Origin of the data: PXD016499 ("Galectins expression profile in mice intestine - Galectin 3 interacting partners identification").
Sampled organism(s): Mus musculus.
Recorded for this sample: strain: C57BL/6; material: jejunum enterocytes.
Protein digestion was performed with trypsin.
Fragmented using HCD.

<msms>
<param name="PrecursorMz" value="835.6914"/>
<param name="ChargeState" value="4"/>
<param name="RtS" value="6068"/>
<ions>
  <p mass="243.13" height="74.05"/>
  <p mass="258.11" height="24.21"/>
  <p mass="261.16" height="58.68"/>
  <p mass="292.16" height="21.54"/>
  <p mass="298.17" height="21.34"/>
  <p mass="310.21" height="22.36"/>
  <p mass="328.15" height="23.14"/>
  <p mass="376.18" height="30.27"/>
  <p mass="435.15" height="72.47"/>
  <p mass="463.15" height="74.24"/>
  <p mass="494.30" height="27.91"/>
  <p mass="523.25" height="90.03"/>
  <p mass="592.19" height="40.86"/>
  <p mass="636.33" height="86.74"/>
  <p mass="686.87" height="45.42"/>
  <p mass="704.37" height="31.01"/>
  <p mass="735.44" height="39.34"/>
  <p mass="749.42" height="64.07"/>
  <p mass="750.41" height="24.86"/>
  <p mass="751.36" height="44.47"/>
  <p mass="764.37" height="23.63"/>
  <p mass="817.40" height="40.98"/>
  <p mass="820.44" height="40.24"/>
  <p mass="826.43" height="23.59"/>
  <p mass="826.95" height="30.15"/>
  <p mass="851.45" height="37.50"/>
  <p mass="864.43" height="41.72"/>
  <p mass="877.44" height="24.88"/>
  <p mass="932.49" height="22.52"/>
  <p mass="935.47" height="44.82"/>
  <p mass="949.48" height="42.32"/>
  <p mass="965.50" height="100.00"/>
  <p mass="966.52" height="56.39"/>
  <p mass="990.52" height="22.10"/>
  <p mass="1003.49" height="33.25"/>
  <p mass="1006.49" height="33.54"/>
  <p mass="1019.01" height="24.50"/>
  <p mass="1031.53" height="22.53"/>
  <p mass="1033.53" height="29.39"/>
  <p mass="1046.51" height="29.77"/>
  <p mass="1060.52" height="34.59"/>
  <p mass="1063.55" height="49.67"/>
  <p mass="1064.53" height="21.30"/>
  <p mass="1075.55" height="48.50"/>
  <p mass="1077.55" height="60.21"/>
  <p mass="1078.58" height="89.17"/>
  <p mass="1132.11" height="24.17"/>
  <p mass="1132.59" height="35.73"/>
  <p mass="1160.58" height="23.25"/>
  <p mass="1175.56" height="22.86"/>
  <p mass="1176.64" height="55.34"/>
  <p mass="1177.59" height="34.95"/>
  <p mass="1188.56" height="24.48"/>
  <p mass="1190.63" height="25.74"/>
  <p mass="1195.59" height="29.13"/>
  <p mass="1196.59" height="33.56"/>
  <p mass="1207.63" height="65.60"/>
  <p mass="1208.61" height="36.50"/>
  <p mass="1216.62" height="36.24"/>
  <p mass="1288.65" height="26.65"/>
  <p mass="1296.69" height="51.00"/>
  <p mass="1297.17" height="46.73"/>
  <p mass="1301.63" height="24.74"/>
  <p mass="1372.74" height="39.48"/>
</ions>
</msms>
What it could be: {"[Acetyl]-SIVDYKPSLDLLEQQHQLIQEALIFDNK": 0.30, "something else": 0.70}
Peak annotations: y2 261.16, y3 376.18, y4 523.25, y5 636.33, y6 749.42, y8 949.48, y9 1077.55, y10 1190.63, y22++ 1296.69, b2 243.13, b10 1160.58, b17++ 1019.01, b18++ 1075.55, b19++ 1132.11, b22+++ 864.43, y9-NH3 1060.52, b15-H2O++ 877.44, a10 1132.59, internal PSL 298.17